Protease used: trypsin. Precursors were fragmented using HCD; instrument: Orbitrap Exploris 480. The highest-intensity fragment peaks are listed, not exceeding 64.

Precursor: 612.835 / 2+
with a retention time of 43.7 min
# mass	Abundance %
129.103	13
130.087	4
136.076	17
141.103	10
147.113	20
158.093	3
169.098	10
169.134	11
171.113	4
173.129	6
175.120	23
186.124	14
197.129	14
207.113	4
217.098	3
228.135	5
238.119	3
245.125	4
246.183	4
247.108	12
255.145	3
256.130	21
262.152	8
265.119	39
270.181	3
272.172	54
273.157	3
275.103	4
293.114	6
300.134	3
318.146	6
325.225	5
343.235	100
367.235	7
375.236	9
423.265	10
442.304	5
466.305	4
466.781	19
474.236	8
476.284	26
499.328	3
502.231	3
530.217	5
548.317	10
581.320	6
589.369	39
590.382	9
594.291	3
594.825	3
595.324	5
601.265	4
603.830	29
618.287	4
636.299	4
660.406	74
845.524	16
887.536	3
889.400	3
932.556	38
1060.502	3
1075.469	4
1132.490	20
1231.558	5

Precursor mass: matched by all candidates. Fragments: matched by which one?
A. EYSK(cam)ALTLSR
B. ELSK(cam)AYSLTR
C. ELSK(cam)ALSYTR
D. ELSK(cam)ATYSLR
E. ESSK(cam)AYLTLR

A fits best.

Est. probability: 90%
Annotated peaks:
175.120,y1+
262.152,y2+
375.236,y3+
476.284,y4+
589.369,y5+
660.406,y6+
845.524,y7+
423.265,y7++
932.556,y8+
466.781,y8++
548.317,y9++
293.114,b2+
636.299,b5+
158.093,y1-NH3+
245.125,y2-NH3+
275.103,b2-H2O+
618.287,b5-H2O+
265.119,a2+
603.830,parent-H2O++
255.145,internal SK(cam)-H2O
273.157,internal SK(cam)
136.076,immonium Y